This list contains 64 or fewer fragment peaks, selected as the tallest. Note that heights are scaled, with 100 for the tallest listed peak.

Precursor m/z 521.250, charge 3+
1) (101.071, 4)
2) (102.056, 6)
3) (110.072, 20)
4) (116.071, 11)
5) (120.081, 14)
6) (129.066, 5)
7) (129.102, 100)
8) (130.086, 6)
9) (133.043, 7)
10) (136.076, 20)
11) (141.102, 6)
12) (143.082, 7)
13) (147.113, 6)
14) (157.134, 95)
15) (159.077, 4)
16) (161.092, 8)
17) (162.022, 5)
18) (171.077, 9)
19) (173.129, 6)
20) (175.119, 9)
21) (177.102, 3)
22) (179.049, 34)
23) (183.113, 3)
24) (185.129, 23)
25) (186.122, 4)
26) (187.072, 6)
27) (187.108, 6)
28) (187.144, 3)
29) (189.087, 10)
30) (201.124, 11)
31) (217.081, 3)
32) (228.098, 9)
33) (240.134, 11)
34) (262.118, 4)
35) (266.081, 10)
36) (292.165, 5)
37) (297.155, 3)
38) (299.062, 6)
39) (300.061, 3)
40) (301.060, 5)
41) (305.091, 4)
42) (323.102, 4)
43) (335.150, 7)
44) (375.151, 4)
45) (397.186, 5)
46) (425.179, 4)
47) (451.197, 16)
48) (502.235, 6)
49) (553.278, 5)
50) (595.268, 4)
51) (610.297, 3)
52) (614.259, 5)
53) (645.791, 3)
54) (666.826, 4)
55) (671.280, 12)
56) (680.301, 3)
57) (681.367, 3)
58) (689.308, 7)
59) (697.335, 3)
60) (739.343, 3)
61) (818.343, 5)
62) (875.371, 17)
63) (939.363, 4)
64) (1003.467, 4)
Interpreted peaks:
- 179.049: y1 +C[+57.0215]
- 266.081: y2 +S
- 323.102: y3 +G
- 451.197: y4 +K
- 614.259: y5 +Y
- 671.280: y6 +G
- 818.343: y7 +F
- 875.371: y8 +G
- 1003.467: y9 +K
- 502.235: y9++
- 595.268: y11++ +GE
- 645.791: y12++ +T
- 689.308: y13++ +S
- 185.129: b2 +AL
- 305.091: y3-H2O
- 680.301: y13-H2O++
- 157.134: a2
- 159.077: internal TG
- 161.092: internal ST-CO
- 171.077: internal ST-H2O
- 173.129: internal LS-CO
- 183.113: internal LS-H2O
- 186.122: internal KG
- 187.072: internal GE
- 189.087: internal ST
- 201.124: internal LS
- 262.118: internal GFG
- 292.165: internal YK
- 375.151: internal STGE
- 425.179: internal GFGY
- 102.056: E immonium
- 120.081: F immonium
- 133.043: C(cam) immonium
- 136.076: Y immonium
Top candidate: ALSTGEKGFGYKGSC[+57.0215] (confidence 99%)
Mods: carbamidomethylation on C15
Molecular formula: C67H104N18O23S
Calculated mass: 1560.7242 Da
Explained intensity: 58%
Cleavages seen: 12 of 14
Source protein: Peptidyl-prolyl cis-trans isomerase A (PPIA, P62937)
Position in protein: 38-52
Measured neutral mass: 1560.728 Da

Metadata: Source organism: Homo sapiens. Recorded for this sample: material: peripheral blood mononuclear cells; treatment: inflammatory stimulation plus dexamethasone; extract: cytoplasmic proteins. The technique used to fragment the peptides was HCD.